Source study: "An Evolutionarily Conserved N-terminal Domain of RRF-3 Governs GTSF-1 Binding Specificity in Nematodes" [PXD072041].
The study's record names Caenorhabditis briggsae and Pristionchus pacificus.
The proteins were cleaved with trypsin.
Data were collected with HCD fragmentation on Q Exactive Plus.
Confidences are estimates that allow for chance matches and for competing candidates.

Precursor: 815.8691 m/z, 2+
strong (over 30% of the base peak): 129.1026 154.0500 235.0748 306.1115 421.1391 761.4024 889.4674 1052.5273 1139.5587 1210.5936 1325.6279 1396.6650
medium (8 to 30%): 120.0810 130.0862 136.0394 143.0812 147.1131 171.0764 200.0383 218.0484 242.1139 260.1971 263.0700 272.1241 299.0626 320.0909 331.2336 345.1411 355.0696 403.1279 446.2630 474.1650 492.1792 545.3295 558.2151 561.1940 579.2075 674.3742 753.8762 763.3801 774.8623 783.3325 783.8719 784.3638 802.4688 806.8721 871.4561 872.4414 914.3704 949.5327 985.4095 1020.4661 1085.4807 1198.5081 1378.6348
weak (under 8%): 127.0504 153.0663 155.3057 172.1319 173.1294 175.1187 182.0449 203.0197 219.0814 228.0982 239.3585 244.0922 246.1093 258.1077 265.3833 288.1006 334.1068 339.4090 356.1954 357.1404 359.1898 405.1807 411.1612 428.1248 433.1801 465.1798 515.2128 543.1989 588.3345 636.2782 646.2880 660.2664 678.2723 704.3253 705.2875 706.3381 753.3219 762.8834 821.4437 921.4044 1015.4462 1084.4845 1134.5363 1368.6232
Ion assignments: y1 +K at 147.1131 | y2 +I at 260.1971 | y3 +A at 331.2336 | y4 +D at 446.2630 | y5 +V at 545.3295 | y6 +E at 674.3742 | y7 +S at 761.4024 | y8 +Q at 889.4674 | y9 +Y at 1052.5273 | y10 +S at 1139.5587 | y11 +A at 1210.5936 | y12 +D at 1325.6279 | y13 +A at 1396.6650 | b2 +SM(+15.99) at 235.0748 | b3 +A at 306.1115 | b4 +D at 421.1391 | b5 +A at 492.1792 | b6 +S at 579.2075 | y1-H2O at 129.1026 | y1-NH3 at 130.0862 | y8-H2O at 871.4561 | y8-NH3 at 872.4414 | y13-H2O at 1378.6348 | b2-CH4SO at 171.0764 | b3-CH4SO at 242.1139 | b3-H2O at 288.1006 | b4-CH4SO at 357.1404 | b4-H2O at 403.1279 | b5-H2O at 474.1650 | b6-CH4SO at 515.2128 | b6-H2O at 561.1940 | b7-CH4SO at 678.2723 | precursor-CH4SO 2+ at 783.8719 | precursor-H2O 2+ at 806.8721 | int. M(+15.99)A at 219.0814 | int. ADA at 258.1077 | int. M(+15.99)AD at 334.1068 | int. QSE at 345.1411
Rank 1: SM(+15.99)ADASYQSEVDAIK (99%)
PTMs: oxidation on M2
Chemical formula: C67H107N17O28S
Calculated mass: 1629.7192 Da
Precursor mass error: +2.7 ppm
Intensity explained: 62%
Backbone bonds with an ion: 13 of 14
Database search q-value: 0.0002
Residues the ladder does not order: S1-M2